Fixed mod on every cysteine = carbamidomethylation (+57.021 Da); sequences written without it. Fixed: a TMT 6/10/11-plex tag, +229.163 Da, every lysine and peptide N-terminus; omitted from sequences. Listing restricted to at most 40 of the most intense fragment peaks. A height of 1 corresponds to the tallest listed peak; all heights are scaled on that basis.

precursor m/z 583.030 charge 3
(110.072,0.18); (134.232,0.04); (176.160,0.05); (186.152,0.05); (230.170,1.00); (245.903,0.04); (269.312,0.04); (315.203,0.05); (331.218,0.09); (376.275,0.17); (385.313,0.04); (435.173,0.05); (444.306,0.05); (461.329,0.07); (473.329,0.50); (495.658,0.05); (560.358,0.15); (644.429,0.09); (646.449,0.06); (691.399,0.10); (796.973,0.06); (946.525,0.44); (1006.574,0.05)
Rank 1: TLKPGTMSPK
Posterior probability: 99%
Elemental formula: C70[13C]12H142N15[15N]3O20S; Calculated mass: 1746.0682 Da; Intensity explained: 73%; Backbone bonds with an ion: 7 of 9; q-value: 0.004; Source protein: Tyrosine-protein kinase Fgr (FGR, P09769); Position in protein: 292-301
Marked peaks:
376.275 → y1+
473.329 → y2+
560.358 → y3+
691.399 → y4+
946.525 → y7+
331.218 → b1+
444.306 → b2+
230.170 → whole tag

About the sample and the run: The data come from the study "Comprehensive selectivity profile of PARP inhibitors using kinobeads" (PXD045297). Taxonomy: Homo sapiens. Recorded for this sample: material: lysate mix of HEK293, K-562, HepG2 cells and placenta; method: kinobeads pull-down, TMT labelled. Digestion was done with trypsin.